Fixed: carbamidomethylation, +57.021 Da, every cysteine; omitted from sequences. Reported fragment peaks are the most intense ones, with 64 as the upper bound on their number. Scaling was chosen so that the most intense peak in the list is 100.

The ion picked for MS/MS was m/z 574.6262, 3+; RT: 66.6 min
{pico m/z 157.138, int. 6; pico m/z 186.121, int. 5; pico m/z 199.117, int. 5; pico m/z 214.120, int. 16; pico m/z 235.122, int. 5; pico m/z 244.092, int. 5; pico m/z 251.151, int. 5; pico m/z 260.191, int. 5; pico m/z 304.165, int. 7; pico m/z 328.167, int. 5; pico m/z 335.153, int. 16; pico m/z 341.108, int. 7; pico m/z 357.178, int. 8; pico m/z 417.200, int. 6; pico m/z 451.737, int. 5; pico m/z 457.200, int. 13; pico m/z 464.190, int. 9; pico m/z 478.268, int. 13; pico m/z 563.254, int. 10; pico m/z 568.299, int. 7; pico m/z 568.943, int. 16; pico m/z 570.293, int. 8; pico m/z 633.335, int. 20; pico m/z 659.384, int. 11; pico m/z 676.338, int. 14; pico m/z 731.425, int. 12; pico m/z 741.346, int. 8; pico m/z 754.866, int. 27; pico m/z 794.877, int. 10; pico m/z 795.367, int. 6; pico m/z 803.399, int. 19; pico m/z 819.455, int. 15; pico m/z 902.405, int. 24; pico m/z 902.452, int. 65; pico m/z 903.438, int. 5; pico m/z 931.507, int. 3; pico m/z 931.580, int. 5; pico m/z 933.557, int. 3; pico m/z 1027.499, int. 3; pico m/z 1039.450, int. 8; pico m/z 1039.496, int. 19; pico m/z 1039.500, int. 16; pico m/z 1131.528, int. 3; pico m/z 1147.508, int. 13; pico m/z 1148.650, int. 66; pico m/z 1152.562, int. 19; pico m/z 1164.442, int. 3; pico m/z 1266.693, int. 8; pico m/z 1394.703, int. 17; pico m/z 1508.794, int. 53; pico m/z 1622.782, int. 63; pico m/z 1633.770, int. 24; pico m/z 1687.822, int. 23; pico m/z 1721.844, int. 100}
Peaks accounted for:
  335.15 y2
  464.19 y3
  563.25 y4
  676.34 y5
  902.45 y7
  1039.50 y8
  1152.56 y9
  633.34 y10++
  1394.70 y11
  754.87 y12++
  1622.78 y13
  214.12 b2
  328.17 b3
  457.20 b4
  570.29 b5
  803.40 b7-NH3
  186.12 a2
  568.94 prec-NH3+++
  244.09 internal-NE
  251.15 internal-LH
  357.18 internal-NEL
  568.30 internal-PEIVE
Ranked matches: {"VNNELLHPEIVECR": "99%"}
Formula: C73H120N22O24S
Precursor mass error: +0.1 ppm
Intensity explained: 44%
Bonds covered: 11 of 13
Protein's organism: Fasciola hepatica
Observed mass: 1720.857 Da
Residues whose order the peaks leave open: P8-E9, C13-R14

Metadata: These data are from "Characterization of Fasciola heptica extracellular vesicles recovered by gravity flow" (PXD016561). Sample species: Fasciola hepatica. The sample: material: extracellular vesicles from excretory-secretory products; time: adult stage, 5 h culture; extract: gravity flow dialysis isolation. Digestion enzyme: trypsin.